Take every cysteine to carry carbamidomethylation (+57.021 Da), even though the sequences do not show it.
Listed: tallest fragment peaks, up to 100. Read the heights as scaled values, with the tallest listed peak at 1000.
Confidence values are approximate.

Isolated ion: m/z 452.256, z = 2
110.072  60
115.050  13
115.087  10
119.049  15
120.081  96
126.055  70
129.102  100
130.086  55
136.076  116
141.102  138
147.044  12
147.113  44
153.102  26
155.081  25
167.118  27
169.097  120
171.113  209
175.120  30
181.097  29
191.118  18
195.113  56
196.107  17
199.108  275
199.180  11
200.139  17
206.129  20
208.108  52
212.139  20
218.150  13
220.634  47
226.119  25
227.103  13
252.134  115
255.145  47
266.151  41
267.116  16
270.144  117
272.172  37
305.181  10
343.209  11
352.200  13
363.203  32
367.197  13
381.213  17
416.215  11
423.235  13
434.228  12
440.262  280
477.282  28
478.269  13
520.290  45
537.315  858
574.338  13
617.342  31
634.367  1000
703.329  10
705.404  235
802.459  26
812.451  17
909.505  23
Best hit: TPAPPPAPR (very high, 99%)
Molecular formula: C41H66N12O11; Theoretical neutral mass: 902.4974 Da; Cleavages seen: 8 of 8
Matched peaks: 141.102 = internal PA-28, 167.118 = internal PP-28, 169.097 = internal PA, 171.113 = a2, 175.120 = y1, 181.097 = b2-18, 195.113 = internal PP, 199.108 = b2, 220.634 = y4^2, 252.134 = b3-18, 255.145 = y2-17, 266.151 = internal PAP, 270.144 = b3, 272.172 = y2, 343.209 = y3, 363.203 = internal PAPP, 367.197 = b4, 423.235 = y4-17, 440.262 = y4, 520.290 = y5-17, 537.315 = y5, 617.342 = y6-17, 634.367 = y6, 705.404 = y7, 802.459 = y8

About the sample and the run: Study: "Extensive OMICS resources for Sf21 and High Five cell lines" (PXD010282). The study's record names Spodoptera frugiperda and Trichoplusia ni. Sample details: strain: Sf21; material: cells; extract: tryptic peptides, high pH reversed-phase prefractionated; method: MaxQuant Andromeda peak list, HCD FTMS. The proteins were cleaved with trypsin. Fragment peaks have been charge-reduced to 1+ wherever their charge could be determined.